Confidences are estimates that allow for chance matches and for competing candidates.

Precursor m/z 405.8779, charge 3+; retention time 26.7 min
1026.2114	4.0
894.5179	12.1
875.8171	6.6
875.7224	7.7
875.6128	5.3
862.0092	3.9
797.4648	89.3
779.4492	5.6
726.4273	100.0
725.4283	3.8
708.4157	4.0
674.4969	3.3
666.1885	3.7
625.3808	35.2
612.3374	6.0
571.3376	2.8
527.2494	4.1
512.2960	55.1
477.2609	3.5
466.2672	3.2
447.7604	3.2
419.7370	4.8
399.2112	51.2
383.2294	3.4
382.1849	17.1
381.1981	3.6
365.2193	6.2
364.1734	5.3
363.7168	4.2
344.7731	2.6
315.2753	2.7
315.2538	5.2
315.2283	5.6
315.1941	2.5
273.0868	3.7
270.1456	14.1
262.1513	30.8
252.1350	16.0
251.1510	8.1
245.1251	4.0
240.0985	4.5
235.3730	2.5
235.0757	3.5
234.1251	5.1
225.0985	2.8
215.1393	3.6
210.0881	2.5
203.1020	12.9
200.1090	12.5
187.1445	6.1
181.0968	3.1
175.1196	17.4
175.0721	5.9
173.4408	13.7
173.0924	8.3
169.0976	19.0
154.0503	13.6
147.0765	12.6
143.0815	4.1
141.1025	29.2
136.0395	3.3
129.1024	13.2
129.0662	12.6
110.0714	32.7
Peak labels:
175.12	y1 +R
262.15	y2 +S
399.21	y3 +H
200.11	y3^2+
512.30	y4 +L
625.38	y5 +L
726.43	y6 +T
363.72	y6^2+
797.46	y7 +A
894.52	y8 +P
447.76	y8^2+
175.07	b2 +SS
245.13	y2-NH3
381.20	y3-H2O
382.18	y3-NH3
708.42	y6-H2O
779.45	y7-H2O
527.25	b6-CH4SO
147.08	a2
141.10	int PA-CO
169.10	int PA
173.09	int AT
187.14	int TL-CO
215.14	int TL
225.10	int HS
235.08	int SM[Oxidation]
251.15	int LH
252.14	int PAT-H2O
270.15	int PAT
383.23	int PATL
110.07	imm. H
Best match: SSM[Oxidation]PATLLHSR - confident
Modifications: oxidation on M3
Formula: C50H86N16O17S
Monoisotopic mass: 1214.6078 Da
Explained intensity: 77%
Cleavages seen: 9 of 10
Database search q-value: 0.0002
Source protein: KN motif and ankyrin repeat domain-containing protein 4 (KANK4, Q5T7N3)
Location: 163-173
Precursor neutral mass: 1214.612 Da

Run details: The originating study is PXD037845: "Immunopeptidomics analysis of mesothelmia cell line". The material is from Homo sapiens. The analysis was done without digesting the sample with a protease. Acquisition was done on Orbitrap Fusion.